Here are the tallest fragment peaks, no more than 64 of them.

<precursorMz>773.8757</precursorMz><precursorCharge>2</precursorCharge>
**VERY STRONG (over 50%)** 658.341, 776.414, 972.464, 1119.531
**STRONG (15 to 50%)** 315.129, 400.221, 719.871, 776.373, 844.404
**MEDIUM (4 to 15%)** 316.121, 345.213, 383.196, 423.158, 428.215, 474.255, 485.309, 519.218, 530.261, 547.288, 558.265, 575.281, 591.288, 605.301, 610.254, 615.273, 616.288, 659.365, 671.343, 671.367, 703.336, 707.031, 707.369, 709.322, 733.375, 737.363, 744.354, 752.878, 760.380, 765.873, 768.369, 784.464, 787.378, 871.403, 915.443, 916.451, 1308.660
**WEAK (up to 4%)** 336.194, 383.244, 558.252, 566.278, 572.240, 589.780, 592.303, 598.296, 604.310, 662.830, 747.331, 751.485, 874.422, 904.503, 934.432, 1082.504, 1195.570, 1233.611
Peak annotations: y3 (345.213), y4 (474.255), y6 (658.341), y7 (787.378), y8 (844.404), y9 (915.443), y10 (972.464), y11 (1119.531), b3 (315.129), b4 (428.215), b5 (575.281), b7 (703.336), b5-NH3 (558.252), b6-NH3 (615.273), a4 (400.221), a5 (547.288), y9+i (916.451)
Peptide call: AENIFGAGEPSEPTK
Reliability: secure, 99%
Alternative assignments: none
Molecular formula: C67H103N17O25
Monoisotopic mass: 1545.7311 Da
Precursor mass error: +3.7 ppm
Matched intensity: 47%
Cleavages seen: 9 of 14
Termini: one end was not made by the enzyme
Order taken from the database: A1-N3, P10-S11, P13-K15

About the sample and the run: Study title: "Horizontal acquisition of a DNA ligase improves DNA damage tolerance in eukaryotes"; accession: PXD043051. organism=Adineta vaga. Sample details: material: whole animal soluble protein extract. Enzymatic digestion was performed using trypsin. MS instrument: timsTOF Pro.